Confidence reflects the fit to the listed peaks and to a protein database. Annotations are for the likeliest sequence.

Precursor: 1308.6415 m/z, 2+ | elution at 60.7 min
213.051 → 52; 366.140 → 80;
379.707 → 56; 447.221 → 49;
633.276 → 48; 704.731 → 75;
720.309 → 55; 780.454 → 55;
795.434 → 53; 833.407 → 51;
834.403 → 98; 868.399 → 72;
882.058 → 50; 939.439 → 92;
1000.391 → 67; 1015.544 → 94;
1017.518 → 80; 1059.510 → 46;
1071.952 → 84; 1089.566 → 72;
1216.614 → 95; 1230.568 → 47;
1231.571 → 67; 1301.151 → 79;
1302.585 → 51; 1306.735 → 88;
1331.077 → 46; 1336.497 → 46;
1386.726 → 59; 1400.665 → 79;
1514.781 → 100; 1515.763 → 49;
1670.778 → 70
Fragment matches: nothing assigned
Sequences that fit: no reliable match

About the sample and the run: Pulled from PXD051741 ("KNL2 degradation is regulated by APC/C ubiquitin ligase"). organism=Arabidopsis thaliana. Conditions of this sample: extract: IgG bead affinity purification, in-gel tryptic digest. The proteins underwent trypsin digestion. The instrument was maXis.